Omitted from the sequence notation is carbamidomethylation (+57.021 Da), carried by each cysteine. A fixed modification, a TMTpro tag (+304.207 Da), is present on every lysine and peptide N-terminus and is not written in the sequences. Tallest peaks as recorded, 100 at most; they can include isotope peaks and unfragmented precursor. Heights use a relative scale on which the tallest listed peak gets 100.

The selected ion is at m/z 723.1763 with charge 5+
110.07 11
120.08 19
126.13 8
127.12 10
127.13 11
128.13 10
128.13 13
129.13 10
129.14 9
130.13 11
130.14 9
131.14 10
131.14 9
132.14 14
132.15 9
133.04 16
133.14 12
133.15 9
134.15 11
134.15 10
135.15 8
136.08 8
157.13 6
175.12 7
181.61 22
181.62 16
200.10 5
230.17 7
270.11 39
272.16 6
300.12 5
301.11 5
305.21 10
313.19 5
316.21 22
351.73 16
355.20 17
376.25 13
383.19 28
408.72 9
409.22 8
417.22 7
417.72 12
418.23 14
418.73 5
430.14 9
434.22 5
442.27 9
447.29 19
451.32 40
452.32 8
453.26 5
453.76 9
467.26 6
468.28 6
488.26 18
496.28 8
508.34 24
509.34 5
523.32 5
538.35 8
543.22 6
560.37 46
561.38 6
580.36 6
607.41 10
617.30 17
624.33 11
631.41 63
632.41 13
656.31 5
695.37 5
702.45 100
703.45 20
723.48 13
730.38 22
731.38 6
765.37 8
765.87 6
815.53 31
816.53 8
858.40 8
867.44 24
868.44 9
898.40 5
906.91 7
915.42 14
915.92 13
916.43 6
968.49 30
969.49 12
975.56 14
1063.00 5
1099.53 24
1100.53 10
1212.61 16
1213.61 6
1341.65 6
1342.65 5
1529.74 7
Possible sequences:
  AALAALCPGDLIQAINGESTELMTHLEAQNR (confident, 99%)
Mods: only the fixed ones; Formula: C147[13C]7H256N42[15N]2O51S2; Precursor error: +1.2 ppm; Matched intensity: 72%; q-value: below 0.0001; Source protein: PDZ and LIM domain protein 4 (PDLIM4, P50479); Protein positions: 38-68; Neutral mass: 3610.845 Da
Identified fragments:
y1	175.12
y3	417.22
y4	488.26
y5	617.30
y6	730.38
y7	867.44
y7(2+)	434.22
y8	968.49
y9	1099.53
y10	1212.61
y11	1341.65
y13	1529.74
y13(2+)	765.37
y15(2+)	858.40
y16(2+)	915.42
b1	376.25
b2	447.29
b3	560.37
b4	631.41
b5	702.45
b6	815.53
b7	975.56
y16-NH3(2+)	906.91
y19-NH3(2+)	1063.00
int QA	200.10
int PGD	270.11
int NGE	301.11
int IQA	313.19
int PGDL	383.19
int CPGD	430.14
int PGDLI	496.28
int PGDLIQ	624.33
immonium H	110.07
immonium C(cam)	133.04
intact tag	305.21
reporter ion	126.13
reporter ion	127.12
reporter ion	127.13
reporter ion	128.13
reporter ion	128.13
reporter ion	129.13
reporter ion	129.14
reporter ion	130.13
reporter ion	130.14
reporter ion	131.14
reporter ion	131.14
reporter ion	132.14
reporter ion	132.15
reporter ion	133.14
reporter ion	133.15
reporter ion	134.15
reporter ion	134.15
reporter ion	135.15
b3 isotope	561.38
b4 isotope	632.41
b5 isotope	703.45
y6 isotope	731.38
y13(2+) isotope	765.87
b6 isotope	816.53
y7 isotope	868.44
y16(2+) isotope	915.92
y16(2+) 2nd isotope	916.43
y8 isotope	969.49
y9 isotope	1100.53
y10 isotope	1213.61
y11 isotope	1342.65

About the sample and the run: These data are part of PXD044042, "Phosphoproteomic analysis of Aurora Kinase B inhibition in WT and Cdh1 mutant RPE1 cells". Organism of origin: Homo sapiens. The study asks how inhibition of Aurora kinase B with barasertib changes protein phosphorylation in wild-type and Cdh1 mutant RPE1 cells. Conditions were multiplexed with TMT16 labelling, and phosphopeptides were enriched and analysed; both runs hold the pooled labelled mix. Recorded for this sample: strain: RPE1; material: cells; tmt mix: wild type and Cdh1 mutant, barasertib and untreated. Digested with trypsin. Tandem mass spectra were obtained on Orbitrap Eclipse by means of HCD fragmentation.